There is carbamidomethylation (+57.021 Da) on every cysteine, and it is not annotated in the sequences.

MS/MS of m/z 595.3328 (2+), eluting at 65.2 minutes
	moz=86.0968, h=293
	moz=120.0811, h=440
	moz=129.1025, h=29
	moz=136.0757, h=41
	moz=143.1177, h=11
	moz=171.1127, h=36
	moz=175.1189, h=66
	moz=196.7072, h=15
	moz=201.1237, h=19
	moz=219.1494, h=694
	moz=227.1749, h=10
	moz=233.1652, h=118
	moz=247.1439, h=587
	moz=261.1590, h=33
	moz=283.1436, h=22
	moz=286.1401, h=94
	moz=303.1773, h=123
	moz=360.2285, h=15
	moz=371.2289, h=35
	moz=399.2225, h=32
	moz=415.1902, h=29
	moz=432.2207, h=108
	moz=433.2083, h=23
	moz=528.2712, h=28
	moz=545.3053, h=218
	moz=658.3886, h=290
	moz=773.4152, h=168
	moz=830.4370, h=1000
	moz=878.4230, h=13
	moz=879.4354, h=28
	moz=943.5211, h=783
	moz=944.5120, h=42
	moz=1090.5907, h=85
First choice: VFIGDIIEGAR
ID confidence: 99%
Theoretical neutral mass: 1188.6503 Da | Cleavages seen: 10 of 10 | Protein: TAFII28-like protein domain-containing protein (SMACR_09144, A0A8S8ZM97) | Residues: 265-275 | Measured neutral mass: 1188.651 Da
Peak annotations: 175.1189 y1+; 303.1773 y3+; 432.2207 y4+; 545.3053 y5+; 658.3886 y6+; 773.4152 y7+; 830.4370 y8+; 943.5211 y9+; 1090.5907 y10+; 247.1439 b2+; 360.2285 b3+; 944.5120 b9+; 415.1902 y4-NH3+; 219.1494 a2+; 143.1177 int(IG-CO); 171.1127 int(IG); 227.1749 int(II); 233.1652 int(FI-CO); 261.1590 int(FI); 286.1401 int(IGD); 399.2225 int(IGDI); 433.2083 int(FIGD); 86.0968 imm(L/I); 120.0811 imm(F)

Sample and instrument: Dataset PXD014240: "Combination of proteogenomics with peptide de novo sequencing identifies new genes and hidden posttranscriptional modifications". Origin (species): Sordaria macrospora. Enzyme used for proteolysis: trypsin.